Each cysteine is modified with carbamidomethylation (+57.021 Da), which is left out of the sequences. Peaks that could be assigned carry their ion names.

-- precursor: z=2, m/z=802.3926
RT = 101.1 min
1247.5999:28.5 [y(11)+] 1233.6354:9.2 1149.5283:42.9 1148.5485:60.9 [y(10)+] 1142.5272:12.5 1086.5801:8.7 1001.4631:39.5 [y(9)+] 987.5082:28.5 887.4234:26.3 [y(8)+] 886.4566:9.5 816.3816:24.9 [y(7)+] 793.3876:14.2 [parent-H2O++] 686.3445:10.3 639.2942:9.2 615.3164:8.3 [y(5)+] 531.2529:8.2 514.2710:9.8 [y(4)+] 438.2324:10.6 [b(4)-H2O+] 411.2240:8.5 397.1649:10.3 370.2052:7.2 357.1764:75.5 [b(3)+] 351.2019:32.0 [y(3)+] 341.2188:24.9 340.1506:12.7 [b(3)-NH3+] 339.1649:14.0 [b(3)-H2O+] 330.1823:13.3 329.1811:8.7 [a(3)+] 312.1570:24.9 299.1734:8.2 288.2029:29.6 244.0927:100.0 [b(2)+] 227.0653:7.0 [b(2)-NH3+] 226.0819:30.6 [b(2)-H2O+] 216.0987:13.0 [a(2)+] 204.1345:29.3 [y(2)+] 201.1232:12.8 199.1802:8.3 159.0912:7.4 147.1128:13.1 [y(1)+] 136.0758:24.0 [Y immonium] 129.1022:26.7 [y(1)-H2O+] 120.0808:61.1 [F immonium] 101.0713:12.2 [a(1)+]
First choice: QDIVFNASNTYFGK
Match confidence: confident
Elemental formula: C73H106N18O23 | Intensity explained: 70% | Peptide ends: one end was not made by the enzyme | Stretches of unproven order: Q1-D2, S8-N9

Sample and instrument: Digestion protease: trypsin. The peptide ions were fragmented by HCD; the mass spectrometer was Q Exactive HF.